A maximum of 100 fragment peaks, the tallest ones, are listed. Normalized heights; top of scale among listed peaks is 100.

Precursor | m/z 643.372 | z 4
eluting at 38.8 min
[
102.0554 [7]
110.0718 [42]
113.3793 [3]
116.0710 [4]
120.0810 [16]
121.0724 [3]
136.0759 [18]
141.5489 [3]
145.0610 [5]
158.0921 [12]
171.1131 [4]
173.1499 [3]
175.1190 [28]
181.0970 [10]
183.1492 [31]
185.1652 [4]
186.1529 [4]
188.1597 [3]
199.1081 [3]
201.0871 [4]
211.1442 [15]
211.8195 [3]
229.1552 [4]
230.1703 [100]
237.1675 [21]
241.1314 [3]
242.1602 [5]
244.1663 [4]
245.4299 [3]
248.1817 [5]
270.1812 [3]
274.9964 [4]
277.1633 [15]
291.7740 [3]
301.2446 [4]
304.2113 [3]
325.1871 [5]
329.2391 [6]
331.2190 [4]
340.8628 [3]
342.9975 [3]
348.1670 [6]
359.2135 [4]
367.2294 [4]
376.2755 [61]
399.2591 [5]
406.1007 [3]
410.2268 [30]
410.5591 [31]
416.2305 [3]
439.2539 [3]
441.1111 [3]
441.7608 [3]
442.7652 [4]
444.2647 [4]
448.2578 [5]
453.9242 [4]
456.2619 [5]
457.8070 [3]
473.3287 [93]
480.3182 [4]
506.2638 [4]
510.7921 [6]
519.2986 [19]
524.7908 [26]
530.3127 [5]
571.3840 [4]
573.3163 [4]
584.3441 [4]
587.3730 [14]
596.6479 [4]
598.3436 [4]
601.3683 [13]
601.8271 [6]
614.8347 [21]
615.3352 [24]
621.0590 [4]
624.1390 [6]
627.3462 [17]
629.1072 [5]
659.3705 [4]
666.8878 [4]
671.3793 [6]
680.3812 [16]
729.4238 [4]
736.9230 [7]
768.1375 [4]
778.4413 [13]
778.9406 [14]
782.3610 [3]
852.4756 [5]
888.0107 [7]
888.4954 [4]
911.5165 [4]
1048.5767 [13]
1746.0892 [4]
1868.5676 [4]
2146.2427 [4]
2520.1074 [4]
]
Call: (tmt)-RVAPEEHPTLLTEAPLNPK(tmt)
Est. probability: 98%
Modified residues: a TMT 6/10/11-plex tag on the N-terminus and a TMT 6/10/11-plex tag on K19 | Elemental formula: C110[13C]8H194N28[15N]2O33 | Monoisotopic mass: 2569.4634 Da | Explained intensity: 50% | Bonds covered: 10 of 18 | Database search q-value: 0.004 | Measured neutral mass: 2569.459 Da | Peptide ends: one end was not made by the enzyme
Interpreted peaks: 376.28 = y1; 473.33 = y2; 237.17 = y2^2; 587.37 = y3; 399.26 = y5^2; 911.52 = b6; 456.26 = b6^2; 1048.58 = b7; 524.79 = b7^2; 573.32 = b8^2; 416.23 = b9^3; 680.38 = b10^2; 453.92 = b10^3; 736.92 = b11^2; 270.18 = b3-NH3^2; 614.83 = b9-H2O^2; 671.38 = b10-H2O^2; 778.44 = b12-H2O^2; 778.94 = b12-NH3^2; 325.19 = internal PLN; 102.06 = Imm-E; 110.07 = Imm-H; 230.17 = tag ion; 615.34 = b9-H2O^2 iso1

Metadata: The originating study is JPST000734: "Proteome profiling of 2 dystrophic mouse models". The sample analysed here came from Mus musculus. Sample conditions: strain: C57BL/6 background; material: tibialis anterior muscle; health: mixed: healthy and Duchenne muscular dystrophy models; multiplexed genotypes: wild type, mdx, mdx52 (3 mice each); fraction: IEF fraction 72. Peptides were produced with trypsin as the protease. Measured on Q Exactive (HCD).